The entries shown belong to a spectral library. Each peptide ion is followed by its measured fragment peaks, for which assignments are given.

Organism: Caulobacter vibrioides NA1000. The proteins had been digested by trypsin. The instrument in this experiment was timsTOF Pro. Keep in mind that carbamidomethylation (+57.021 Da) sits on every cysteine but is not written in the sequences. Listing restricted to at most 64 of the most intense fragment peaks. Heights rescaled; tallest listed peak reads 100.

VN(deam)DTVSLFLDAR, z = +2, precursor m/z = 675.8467
246.154 5 y2+
247.154 6
247.161 3
271.121 3
298.139 4
300.155 3 LDA internal
314.101 3
316.142 4
330.122 10
332.106 4 N(deam)DT internal
361.178 8 y3+
367.152 3
396.142 3
403.185 3
405.749 4
413.169 18 b4-H2O+
413.199 4
423.354 3
424.293 3
431.177 13 b4+
441.291 3
451.249 4
457.243 3 y4-NH3+
472.215 4
474.266 19 y4+
484.241 4
496.207 5
500.200 7
502.250 29 a5+
502.275 8 y9-H2O++
512.235 13 b5-H2O+
517.283 4
518.198 4
520.100 5
523.290 4
530.230 6
530.244 10 b5+
545.327 3
579.252 3
595.270 6
599.261 9 b6-H2O+
599.314 4
613.282 12
617.807 7 y11-NH3++
621.333 42 y5+
621.357 4
638.310 5
731.426 4
734.417 45 y6+
782.390 4
815.943 5
820.487 3
821.447 100 y7+
822.198 4
849.432 5
920.519 37 y8+
942.524 4
1021.568 27 y9+
1021.600 6
1106.549 6
1136.584 5 y10+
1251.624 25 y11+
1332.663 19
1351.690 49
Confidence in the match: 99%